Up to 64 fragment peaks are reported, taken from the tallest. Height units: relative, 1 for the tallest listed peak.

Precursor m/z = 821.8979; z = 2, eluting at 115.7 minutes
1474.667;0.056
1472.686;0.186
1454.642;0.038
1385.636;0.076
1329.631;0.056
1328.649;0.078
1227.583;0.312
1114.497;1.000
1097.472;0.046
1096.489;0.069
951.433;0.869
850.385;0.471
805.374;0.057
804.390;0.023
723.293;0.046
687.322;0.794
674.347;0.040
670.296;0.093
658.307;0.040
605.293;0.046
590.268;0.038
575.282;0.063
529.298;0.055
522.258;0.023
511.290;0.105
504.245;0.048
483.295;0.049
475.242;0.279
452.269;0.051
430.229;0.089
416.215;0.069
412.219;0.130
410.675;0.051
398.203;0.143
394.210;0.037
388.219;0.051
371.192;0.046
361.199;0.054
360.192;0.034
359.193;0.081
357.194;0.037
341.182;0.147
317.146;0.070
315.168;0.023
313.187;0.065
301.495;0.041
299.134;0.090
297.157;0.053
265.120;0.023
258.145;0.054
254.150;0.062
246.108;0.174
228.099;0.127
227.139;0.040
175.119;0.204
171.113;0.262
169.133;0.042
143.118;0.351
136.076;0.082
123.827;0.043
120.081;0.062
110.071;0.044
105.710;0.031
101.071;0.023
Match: AVSGTLYTYPDNWR, 99%
Mods: none; Formula: C75H107N19O23; Calculated mass: 1641.7787 Da; Share of listed intensity explained: 77%; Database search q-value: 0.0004; Precursor neutral mass: 1641.781 Da; Residues the ladder does not order: A1-V2
Ions assigned:
1474.667;0.056 ?
1472.686;0.186 y12
1454.642;0.038 ?
1385.636;0.076 ?
1329.631;0.056 ?
1328.649;0.078 ?
1227.583;0.312 y9
1114.497;1.000 y8
1097.472;0.046 y8-17
1096.489;0.069 y8-18
951.433;0.869 y7
850.385;0.471 y6
805.374;0.057 ?
804.390;0.023 ?
723.293;0.046 ?
687.322;0.794 y5
674.347;0.040 b7-18
670.296;0.093 y5-17
658.307;0.040 ?
605.293;0.046 y9-18(2+)
590.268;0.038 y4
575.282;0.063 ?
529.298;0.055 b6
522.258;0.023 ?
511.290;0.105 b6-18
504.245;0.048 ?
483.295;0.049 ?
475.242;0.279 y3
452.269;0.051 ?
430.229;0.089 ?
416.215;0.069 b5
412.219;0.130 ?
410.675;0.051 ?
398.203;0.143 b5-18
394.210;0.037 ?
388.219;0.051 a5
371.192;0.046 ?
361.199;0.054 y2
360.192;0.034 ?
359.193;0.081 SGTL internal
357.194;0.037 ?
341.182;0.147 ?
317.146;0.070 ?
315.168;0.023 b4
313.187;0.065 ?
301.495;0.041 ?
299.134;0.090 ?
297.157;0.053 b4-18
265.120;0.023 YT internal
258.145;0.054 b3
254.150;0.062 ?
246.108;0.174 SGT internal
228.099;0.127 SGT-18 internal
227.139;0.040 ?
175.119;0.204 y1
171.113;0.262 b2
169.133;0.042 ?
143.118;0.351 a2
136.076;0.082 immonium Y
123.827;0.043 ?
120.081;0.062 ?
110.071;0.044 ?
105.710;0.031 ?
101.071;0.023 ?

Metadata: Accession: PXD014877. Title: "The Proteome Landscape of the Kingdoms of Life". Automated in-StageTip (PreOmics iST) lysis, reduction and alkylation at 95 °C, trypsin/LysC digestion; eukaryotic peptides fractionated into 8 high-pH reversed-phase fractions; nanoLC on uPAC micropillar columns, label-free DDA on Q Exactive HF-X. The sample: organism: Gallus gallus; fraction: high-pH fraction 7. Enzyme: trypsin. Spectra were acquired by HCD fragmentation.